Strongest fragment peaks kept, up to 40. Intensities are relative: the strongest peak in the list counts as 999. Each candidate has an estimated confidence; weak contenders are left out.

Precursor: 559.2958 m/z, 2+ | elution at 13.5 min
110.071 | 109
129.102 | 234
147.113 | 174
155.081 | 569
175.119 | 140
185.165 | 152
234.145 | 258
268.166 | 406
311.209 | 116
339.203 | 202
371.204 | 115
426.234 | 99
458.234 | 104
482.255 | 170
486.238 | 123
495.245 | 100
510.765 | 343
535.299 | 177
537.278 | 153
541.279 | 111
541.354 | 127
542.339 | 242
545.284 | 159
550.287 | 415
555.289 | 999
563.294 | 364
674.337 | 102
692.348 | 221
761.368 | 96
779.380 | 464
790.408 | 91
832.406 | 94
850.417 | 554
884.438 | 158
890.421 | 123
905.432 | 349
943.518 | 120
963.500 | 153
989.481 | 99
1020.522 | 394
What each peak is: y1+ +R 175.119; y7+ 790.408; y8+ +D 905.432; a2+ 185.165; parent-H2O++ 550.287
Best hit: VLDDTAVQTR (0.90)
Modified residues: none
Calculated mass: 1116.5775 Da
Backbone bonds with an ion: 3 of 9
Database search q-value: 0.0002
Species: Cellulophaga lytica
Order not shown by the fragments: V1-L2, D4-T9

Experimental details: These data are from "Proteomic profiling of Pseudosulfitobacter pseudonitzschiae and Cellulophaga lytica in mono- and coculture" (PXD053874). Organisms in this study: Cellulophaga lytica and Pseudosulfitobacter pseudonitzschiae. The sample: material: cells from agar colonies; medium: RMAR agar (1.2% agar). The protease here was trypsin. Instrument = Orbitrap Exploris 480; fragmentation = HCD.